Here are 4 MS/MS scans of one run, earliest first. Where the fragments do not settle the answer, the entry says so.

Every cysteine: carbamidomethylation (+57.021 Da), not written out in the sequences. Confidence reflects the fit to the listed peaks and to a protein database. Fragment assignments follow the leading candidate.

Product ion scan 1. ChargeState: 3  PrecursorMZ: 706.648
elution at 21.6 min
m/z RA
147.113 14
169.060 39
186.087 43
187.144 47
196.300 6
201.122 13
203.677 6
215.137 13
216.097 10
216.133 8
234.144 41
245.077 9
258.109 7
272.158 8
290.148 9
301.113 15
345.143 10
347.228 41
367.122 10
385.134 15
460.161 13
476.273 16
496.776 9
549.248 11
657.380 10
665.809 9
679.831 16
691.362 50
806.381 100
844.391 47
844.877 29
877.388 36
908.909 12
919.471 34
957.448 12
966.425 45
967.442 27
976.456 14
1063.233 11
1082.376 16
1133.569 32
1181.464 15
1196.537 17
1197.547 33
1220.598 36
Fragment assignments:
147.11,y1
169.06,b2-17
186.09,b2
201.12,int(LS)
216.10,int(SQ)
216.13,y2-18
234.14,y2
245.08,int(DE)
258.11,int(QE)
301.11,b3
345.14,int(SQE)
347.23,y3
476.27,y4
691.36,y6
806.38,y7
844.39,y15^2+
908.91,y16^2+
919.47,y8
966.43,y17^2+
1133.57,y10
1220.60,y11
Suggested sequence: ANDESNEHSDVIDSQELSK at M+1
Posterior probability: 0.90
Theoretical neutral mass: 2115.9192 Da
Taxon: Homo sapiens

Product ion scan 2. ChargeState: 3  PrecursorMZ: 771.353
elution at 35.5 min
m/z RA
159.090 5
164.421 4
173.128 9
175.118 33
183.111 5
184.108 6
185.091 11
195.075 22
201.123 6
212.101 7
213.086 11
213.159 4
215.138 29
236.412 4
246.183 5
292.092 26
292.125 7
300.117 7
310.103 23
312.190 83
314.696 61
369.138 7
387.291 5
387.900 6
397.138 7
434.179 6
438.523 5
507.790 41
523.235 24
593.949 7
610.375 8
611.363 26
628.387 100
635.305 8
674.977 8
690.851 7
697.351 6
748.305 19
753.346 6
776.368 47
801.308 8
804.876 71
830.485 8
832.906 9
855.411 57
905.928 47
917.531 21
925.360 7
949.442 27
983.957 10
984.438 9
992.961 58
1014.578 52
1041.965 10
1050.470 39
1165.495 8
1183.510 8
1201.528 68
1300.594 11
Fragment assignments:
159.09,W immonium
173.13,int(TV-28)
175.12,y1
183.11,int(TV-18)
184.11,a2
185.09,int(PD-28)
195.08,b2-17
201.12,int(TV)
212.10,b2
213.09,int(PD)
300.12,int(PDS)
310.10,b3-17
314.70,y5^2+
397.14,b4-17
610.38,y5-18
611.36,y5-17
628.39,y5
776.37,y12^2+
804.88,y13^2+
855.41,y14^2+
905.93,y15^2+
949.44,y16^2+
983.96,y17-18^2+
984.44,y17-17^2+
992.96,y17^2+
1041.97,y18-17^2+
1050.47,y18^2+
Suggested sequence: NPDSSTTGPWCYTTDPTVRR at M+1
Posterior probability: 0.90
Theoretical neutral mass: 2310.0335 Da
Taxon: Homo sapiens

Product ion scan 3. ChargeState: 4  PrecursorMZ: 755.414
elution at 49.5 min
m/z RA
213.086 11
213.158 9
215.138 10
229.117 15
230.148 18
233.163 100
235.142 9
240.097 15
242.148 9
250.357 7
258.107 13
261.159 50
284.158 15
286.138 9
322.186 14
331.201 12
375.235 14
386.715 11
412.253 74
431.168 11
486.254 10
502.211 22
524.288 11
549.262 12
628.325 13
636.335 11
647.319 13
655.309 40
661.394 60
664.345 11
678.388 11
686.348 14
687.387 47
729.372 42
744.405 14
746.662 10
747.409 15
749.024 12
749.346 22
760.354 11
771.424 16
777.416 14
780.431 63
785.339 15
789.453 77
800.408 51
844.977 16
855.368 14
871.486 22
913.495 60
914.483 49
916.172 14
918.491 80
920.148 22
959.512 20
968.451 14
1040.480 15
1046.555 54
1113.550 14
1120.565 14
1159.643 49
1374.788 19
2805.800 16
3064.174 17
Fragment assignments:
213.16,int(VL)
215.14,int(TL)
230.15,int(TK)
233.16,a2
240.10,int(EQ-18)
242.15,int(LQ)
258.11,int(EQ)
261.16,b2
331.20,y6^2+
375.24,y3
386.72,y7-17^2+
661.39,y6
678.39,y12-18^2+
687.39,y12^2+
760.35,b6
771.42,y13-18^2+
780.43,y13^2+
789.45,y7
918.49,y8
959.51,y16^2+
1046.56,y9
1159.64,y10
Suggested sequence: FLEQQNKVLETKWTLLQEQGTKTVR at M+1
Posterior probability: 0.50
Next best: FLEQQN[Deamidated]KVLETKWTLLQEQGTKTVR [0.15]; FLEQ[Deamidated]QNKVLETKWTLLQEQGTKTVR [0.15]; FLEQQ[Deamidated]NKVLETKWTLLQEQGTKTVR [0.10]
Taxon: Homo sapiens

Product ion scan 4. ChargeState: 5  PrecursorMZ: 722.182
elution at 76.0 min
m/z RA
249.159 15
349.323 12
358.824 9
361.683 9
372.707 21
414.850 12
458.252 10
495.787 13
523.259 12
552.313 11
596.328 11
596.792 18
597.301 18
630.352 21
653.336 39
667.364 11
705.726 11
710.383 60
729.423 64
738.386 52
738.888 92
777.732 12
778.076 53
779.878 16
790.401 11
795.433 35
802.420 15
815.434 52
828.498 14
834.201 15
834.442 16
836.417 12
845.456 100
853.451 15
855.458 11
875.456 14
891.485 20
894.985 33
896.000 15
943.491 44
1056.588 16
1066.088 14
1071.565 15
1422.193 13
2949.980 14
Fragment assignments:
372.71,y7^2+
523.26,y9^2+
596.79,y10^2+
653.34,y11^2+
710.38,y19^3+
738.39,y13^2+
738.89,y13^2+ M+1
777.73,y21^3+
779.88,b14-17^2+
815.43,y22^3+
845.46,y15^2+
894.99,y16^2+
Suggested sequence: [Carbamyl]-M[Oxidation]TMDKTGLLLLSDPDKVTIGLLFWDGRGEGLR
Posterior probability: 0.45
Next best: [Carbamyl]-MTM[Oxidation]DKTGLLLLSDPDKVTIGLLFWDGRGEGLR [0.40]
Too few site-determining ions to place the modification firmly.
Taxon: Homo sapiens

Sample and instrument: Derived from Homo sapiens. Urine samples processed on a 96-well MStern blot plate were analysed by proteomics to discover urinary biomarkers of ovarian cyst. Digestion of the proteins employed trypsin. The spectra were recorded with HCD fragmentation.